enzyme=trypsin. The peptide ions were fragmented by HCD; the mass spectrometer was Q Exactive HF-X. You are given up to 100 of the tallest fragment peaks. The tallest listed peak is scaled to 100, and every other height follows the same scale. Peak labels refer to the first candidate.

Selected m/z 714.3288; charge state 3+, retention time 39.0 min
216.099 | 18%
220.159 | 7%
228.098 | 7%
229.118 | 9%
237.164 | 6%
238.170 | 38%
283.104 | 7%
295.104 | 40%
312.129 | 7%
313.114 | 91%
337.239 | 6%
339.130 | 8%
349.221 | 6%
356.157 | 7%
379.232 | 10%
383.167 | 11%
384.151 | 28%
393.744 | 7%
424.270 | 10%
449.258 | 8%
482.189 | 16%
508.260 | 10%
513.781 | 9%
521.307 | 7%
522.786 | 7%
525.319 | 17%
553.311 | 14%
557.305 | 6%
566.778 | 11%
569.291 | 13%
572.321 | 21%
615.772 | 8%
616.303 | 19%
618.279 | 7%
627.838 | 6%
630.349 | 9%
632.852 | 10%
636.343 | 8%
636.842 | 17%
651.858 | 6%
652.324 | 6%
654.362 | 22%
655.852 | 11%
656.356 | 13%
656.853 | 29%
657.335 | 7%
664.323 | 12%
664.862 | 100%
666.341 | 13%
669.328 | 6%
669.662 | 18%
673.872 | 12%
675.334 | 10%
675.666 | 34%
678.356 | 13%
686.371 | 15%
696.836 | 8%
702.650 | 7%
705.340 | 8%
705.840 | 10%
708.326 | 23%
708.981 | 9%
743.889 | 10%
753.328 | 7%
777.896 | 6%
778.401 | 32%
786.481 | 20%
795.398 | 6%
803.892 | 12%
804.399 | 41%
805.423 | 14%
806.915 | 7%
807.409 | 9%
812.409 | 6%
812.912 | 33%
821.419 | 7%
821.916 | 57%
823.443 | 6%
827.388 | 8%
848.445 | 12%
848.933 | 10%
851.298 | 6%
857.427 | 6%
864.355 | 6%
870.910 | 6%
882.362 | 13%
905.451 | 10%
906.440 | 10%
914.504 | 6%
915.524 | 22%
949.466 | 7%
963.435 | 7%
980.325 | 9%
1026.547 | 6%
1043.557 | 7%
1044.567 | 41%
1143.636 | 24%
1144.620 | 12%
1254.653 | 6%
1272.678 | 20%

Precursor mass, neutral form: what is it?
2139.965 Da, from (m/z − 1.00728) × 3.

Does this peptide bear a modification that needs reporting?
Yes, it carries phosphorylation on S6, a SILAC label on K13 and a SILAC label on K19.

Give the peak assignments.
* 313.114 = b(3)-NH3
* 821.916 = y(15)-H3PO4++
* 1044.567 = y(9)
* 238.170 = y(2)
* 778.401 = y(14)-H3PO4++
* 384.151 = b(4)-NH3
* 1143.636 = y(10)
* 708.326 = precursor-H2O+++
* 654.362 = y(6)
* 915.524 = y(8)
* 572.321 = y(10)++
* 1272.678 = y(11)
* 786.481 = y(7)
* 216.099 = b(2)
* 525.319 = y(5)
* 636.842 = y(11)++
* 686.371 = y(12)++
* 383.167 = b(4)-H2O
* 743.889 = y(13)++
* 424.270 = y(4)
* 513.781 = y(9)-H2O++
* 229.118 = int VE
* 449.258 = y(8)-H2O++
* 827.388 = y(14)++
* 220.159 = y(2)-H2O
* 312.129 = b(3)-H2O
* 522.786 = y(9)++
* 393.744 = y(7)++
* 1026.547 = y(9)-H2O
* 851.298 = b(8)-H2O
* 337.239 = y(3)
* 627.838 = y(11)-H2O++
* 870.910 = y(15)++

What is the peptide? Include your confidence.
QSNASS(ph)DVEVEEK(+4)ETSVSK(+4), 98%